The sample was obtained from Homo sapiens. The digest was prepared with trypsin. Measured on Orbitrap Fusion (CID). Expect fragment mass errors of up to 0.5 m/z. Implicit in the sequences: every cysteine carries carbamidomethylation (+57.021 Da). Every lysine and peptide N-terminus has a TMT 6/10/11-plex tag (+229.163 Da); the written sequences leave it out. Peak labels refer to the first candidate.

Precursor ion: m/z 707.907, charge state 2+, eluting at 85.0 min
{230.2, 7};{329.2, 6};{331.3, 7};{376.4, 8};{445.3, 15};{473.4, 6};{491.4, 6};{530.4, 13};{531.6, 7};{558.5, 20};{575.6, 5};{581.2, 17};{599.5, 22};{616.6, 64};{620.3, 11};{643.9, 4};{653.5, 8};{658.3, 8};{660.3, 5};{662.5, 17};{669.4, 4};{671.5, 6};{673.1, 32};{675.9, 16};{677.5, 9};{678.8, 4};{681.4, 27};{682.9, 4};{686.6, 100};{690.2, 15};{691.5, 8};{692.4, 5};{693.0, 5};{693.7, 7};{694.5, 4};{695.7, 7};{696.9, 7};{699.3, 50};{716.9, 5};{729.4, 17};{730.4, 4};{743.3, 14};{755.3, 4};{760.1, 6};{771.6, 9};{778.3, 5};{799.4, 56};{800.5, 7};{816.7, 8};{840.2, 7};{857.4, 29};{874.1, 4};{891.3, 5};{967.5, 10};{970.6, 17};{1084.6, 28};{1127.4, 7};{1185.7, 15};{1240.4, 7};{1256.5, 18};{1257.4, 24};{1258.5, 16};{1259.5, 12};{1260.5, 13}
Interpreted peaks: {"y5": 616.6, "y6 +L": 729.4, "y7 +Q": 857.4, "y8 +I": 970.6, "y9 +N": 1084.6, "b1 +T": 331.3, "b2 +N": 445.3, "b3 +I": 558.5, "b4 +Q": 686.6, "b5 +L": 799.4, "b7 +PA": 967.5, "b4-NH3": 669.4, "a3": 530.4, "a4": 658.3, "a5": 771.6, "precursor-H2O^2+": 699.3, "y6 13C": 730.4, "b5 13C": 800.5}
Proposed peptide: TNIQLPACLR (confident)
Molecular formula: C58[13C]4H108N17[15N]O17S
Intensity explained: 50%
Protein: Conserved oligomeric Golgi complex subunit 8 (COG8, Q96MW5)
Protein positions: 218-227
Observed mass: 1413.799 Da
Stretches of unproven order: P6-A7, C8-R10